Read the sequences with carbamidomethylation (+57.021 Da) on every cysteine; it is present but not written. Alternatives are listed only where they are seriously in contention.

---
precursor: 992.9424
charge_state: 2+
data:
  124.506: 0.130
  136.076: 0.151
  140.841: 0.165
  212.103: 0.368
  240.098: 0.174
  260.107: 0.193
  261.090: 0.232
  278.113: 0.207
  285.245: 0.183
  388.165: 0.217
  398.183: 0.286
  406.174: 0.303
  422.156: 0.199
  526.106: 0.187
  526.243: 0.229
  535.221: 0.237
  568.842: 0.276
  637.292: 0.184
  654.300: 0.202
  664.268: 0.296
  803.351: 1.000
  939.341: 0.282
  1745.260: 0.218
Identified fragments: y6 = 803.351, b2 = 278.113, b3 = 406.174, b4 = 535.221, b5 = 664.268, b2-H2O = 260.107, b2-NH3 = 261.090, b3-H2O = 388.165, b7-NH3 = 939.341, int. PN = 212.103, int. PNW = 398.183, int. EEY = 422.156, int. PNWQ = 526.243, int. PNWQQ = 654.300, Y immonium = 136.076
Assignment: NYQEEYEILPNWQQM
Match confidence: 90%
Chemical formula: C89H125N21O29S; Calculated monoisotopic mass: 1983.8673 Da; Precursor error: +1.5 ppm; Bond coverage: 5 of 14; From protein: E3 ubiquitin-protein ligase RNF25 (LOC113501800, A0A7E5WEL0); Position in protein: 163-177; Protein's organism: Trichoplusia ni; Neutral mass: 1983.870 Da; Cleavage: one end was not made by the enzyme; Residues whose order the peaks leave open: N1-Y2, Y6-L9, P10-M15

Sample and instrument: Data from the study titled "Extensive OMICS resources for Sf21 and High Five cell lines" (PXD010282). The study covers Spodoptera frugiperda and Trichoplusia ni. Recorded for this sample: strain: High Five; material: cells; extract: tryptic peptides, high pH reversed-phase prefractionated; method: MaxQuant Andromeda peak list, HCD FTMS. Protein digestion was performed with trypsin. The peak lists were processed by MaxQuant, which moves fragments of known charge to their 1+ m/z.